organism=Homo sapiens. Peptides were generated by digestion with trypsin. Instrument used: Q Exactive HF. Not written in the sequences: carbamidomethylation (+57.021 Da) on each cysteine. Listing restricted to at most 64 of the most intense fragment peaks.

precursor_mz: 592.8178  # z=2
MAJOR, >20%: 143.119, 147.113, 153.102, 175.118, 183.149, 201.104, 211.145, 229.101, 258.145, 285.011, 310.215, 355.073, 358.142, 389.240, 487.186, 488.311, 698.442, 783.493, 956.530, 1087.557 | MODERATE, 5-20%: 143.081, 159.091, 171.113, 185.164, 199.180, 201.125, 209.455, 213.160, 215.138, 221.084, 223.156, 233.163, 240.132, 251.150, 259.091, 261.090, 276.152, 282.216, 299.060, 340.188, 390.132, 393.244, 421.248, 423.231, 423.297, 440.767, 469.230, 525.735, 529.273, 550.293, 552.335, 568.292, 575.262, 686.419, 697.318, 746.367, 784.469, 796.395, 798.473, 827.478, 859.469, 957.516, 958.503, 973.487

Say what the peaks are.
- a2, 201.104
- b2, 229.101
- y6, 698.442
- y3, 389.240
- y1, 147.113
- y2-H2O, 258.145
- b4, 487.186
- b3, 358.142
- y8, 956.530
- y9, 1087.557
- y4, 488.311
- y2, 276.152
- b6, 697.318
- int PLVI, 423.297
- b7, 796.395
- int MEE, 390.132
- int PLVIE, 552.335
- int EEPL, 469.230
- y7, 827.478
- int EPL, 340.188

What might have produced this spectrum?
PMEEPLVIEK
Est. probability: 99%

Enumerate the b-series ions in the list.
b2, b3, b4, b6 and b7.

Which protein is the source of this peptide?
Phospholipid hydroperoxide glutathione peroxidase GPX4 (GPX4, P36969), residues 182 to 191.